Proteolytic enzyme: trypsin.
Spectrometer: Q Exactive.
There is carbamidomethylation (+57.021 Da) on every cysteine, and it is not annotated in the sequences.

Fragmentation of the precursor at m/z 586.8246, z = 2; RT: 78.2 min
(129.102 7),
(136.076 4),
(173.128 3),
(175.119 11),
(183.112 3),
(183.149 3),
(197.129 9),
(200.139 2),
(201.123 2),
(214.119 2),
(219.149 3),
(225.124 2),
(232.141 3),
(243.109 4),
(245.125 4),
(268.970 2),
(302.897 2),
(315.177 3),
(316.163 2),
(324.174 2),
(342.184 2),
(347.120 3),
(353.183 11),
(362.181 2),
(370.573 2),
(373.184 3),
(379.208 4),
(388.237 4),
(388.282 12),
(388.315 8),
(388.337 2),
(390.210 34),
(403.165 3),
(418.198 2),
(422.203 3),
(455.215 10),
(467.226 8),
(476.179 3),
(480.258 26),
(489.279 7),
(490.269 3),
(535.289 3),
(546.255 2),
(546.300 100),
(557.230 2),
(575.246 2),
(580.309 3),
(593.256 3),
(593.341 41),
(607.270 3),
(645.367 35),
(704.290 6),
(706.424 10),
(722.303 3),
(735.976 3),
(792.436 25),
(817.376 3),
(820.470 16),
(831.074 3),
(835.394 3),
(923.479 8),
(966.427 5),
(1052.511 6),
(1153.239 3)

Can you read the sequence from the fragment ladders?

Neutral mass 1171.635 Da (precursor m/z 586.8246, 2+).

The y series goes from the C-terminus, and its starting value is water plus a proton (19.018):
y1 175.119: +156.101 = R
y2 232.141: +57.022 = G
y3 379.208: +147.067 = F
y4 480.258: +101.050 = T
y5 593.341: +113.083 = L/I
y6 706.424: +113.083 = L/I
y7 820.470: +114.046 = N
Last y -> MH+ (whole peptide): 352.17 = a gap, left open

b ions: N-terminus first, starting mass one proton (1.007):
b(n) 225.124: +224.117 = a gap, left open
b(n) 353.183: +128.059 = Q
b(n) 467.226: +114.043 = N
b(n) 580.309: +113.083 = L/I

What the steps support is <224.117>QNLLTFGR; they leave the rest open. Read L as L or I.

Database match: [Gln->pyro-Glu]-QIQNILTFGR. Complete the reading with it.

Gap 224.117 -> [Gln->pyro-Glu]-QI (224.116)
Calculated mass 1171.635 Da; observed 1171.635 Da.

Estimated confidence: 0.99
Fragment assignments:
- y1, 175.119
- y2, 232.141
- y3, 379.208
- y4, 480.258
- y5, 593.341
- y6, 706.424
- y7, 820.470
- b2, 225.124
- b3, 353.183
- b4, 467.226
- b5, 580.309
- y3-NH3, 362.181
- a2, 197.129
Probably mixed in: ISGSDFVEMFVGVGASR (3+), giving b2 201.123, y4 390.210, y5 489.279, y6 546.300, b6 607.270, y7 645.367, y8 792.436, y9 923.479, b9 966.427